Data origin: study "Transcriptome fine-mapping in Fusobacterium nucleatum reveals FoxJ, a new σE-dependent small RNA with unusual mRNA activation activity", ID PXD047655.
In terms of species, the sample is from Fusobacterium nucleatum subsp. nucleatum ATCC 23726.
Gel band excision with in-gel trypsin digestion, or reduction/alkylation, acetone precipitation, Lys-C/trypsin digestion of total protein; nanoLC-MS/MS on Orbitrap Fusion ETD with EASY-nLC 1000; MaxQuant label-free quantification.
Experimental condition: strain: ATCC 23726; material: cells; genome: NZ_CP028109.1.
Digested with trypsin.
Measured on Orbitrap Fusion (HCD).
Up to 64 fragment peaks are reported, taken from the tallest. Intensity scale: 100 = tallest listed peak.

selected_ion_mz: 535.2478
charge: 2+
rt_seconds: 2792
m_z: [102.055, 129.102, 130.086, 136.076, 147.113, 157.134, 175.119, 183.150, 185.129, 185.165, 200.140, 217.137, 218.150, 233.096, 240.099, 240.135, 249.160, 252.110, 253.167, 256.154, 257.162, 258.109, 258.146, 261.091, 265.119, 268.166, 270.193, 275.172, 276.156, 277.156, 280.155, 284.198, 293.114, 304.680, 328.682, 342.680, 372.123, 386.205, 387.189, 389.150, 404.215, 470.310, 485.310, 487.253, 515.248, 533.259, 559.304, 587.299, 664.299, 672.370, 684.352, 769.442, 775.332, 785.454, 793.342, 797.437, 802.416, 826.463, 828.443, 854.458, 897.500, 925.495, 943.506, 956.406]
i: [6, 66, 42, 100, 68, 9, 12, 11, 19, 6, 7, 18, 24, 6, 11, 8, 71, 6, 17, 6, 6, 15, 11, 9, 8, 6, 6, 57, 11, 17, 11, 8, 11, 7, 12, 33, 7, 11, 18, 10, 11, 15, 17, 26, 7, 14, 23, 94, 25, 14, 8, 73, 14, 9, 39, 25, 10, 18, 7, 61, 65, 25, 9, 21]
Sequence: LYEMEQEK 99%
Chemical formula: C46H72N10O17S | Precursor error: +1.2 ppm | Source protein: Peptide chain release factor 1 (prfA, Q8R5W0) | Precursor neutral mass: 1068.481 Da | Order not shown by the fragments: none
Peaks accounted for: immonium E 102.055, y(1)-H2O+ 129.102, y(1)-NH3+ 130.086, immonium Y 136.076, y(1)+ 147.113, a(2)+ 249.160, y(2)-H2O+ 258.146, y(2)+ 276.156, b(2)+ 277.156, y(3)-H2O+ 386.205, y(3)-NH3+ 387.189, int. MEQ 389.150, y(3)+ 404.215, y(4)-H2O+ 515.248, y(4)+ 533.259, y(5)+ 664.299, y(6)-H2O+ 775.332, y(6)+ 793.342, y(7)+ 956.406